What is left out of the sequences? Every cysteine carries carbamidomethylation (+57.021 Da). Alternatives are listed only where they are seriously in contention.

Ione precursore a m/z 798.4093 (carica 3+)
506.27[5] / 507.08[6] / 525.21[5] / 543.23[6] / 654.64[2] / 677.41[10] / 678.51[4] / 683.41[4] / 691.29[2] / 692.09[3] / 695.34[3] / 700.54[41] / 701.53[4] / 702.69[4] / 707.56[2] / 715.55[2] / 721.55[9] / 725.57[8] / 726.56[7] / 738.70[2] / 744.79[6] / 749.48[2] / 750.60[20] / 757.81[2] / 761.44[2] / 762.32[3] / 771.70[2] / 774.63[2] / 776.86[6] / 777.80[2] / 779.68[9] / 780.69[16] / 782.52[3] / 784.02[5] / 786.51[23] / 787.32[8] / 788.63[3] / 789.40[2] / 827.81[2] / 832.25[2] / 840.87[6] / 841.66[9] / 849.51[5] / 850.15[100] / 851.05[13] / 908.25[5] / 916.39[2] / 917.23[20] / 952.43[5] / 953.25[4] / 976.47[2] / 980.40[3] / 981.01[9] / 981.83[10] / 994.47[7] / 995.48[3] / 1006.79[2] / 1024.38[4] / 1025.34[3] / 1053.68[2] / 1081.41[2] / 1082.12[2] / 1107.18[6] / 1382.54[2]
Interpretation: GSSGGSGAK(+6)PSDTASEATR(+6)PATLNR(+6) [99%]
Mods: a heavy SILAC label on K9, a heavy SILAC label on R19 and a heavy SILAC label on R25
Elemental formula: C76[13C]18H159N33O39
Calculated mass: 2392.2077 Da
Error: -0.7 ppm
Share of listed intensity explained: 54%
Source protein: Eukaryotic translation initiation factor 4 gamma 1 (Eif4g1, Q6NZJ6)
Location: 1100-1124
Organism: Mus musculus
Order not shown by the fragments: G4-S6, P10-S11, T13-E16, A17-R19, P20-N24
Assignments: 677.41 is y6, 700.54 is y13 2+, 757.81 is y14 2+, 850.15 is y16 2+, 917.23 is y17 2+, 952.43 is y18 2+, 981.01 is y19 2+, 721.55 is y22 3+, 750.60 is y23 3+, 779.68 is y24 3+, 695.34 is b9, 994.47 is b12, 1382.54 is b16, 1107.18 is b24 2+, 543.23 is b8-H2O, 678.51 is y6 M+1, 995.48 is b12 M+1

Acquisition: The sample is from Mus musculus. The sample: strain: TtT/GF; material: cultured cells; silac mix: vehicle (light) and TGFβ (heavy); fraction: fraction 23. The protease used was trypsin. Data acquired on LTQ Orbitrap. MS2 resolution: low (0.5 m/z tolerance).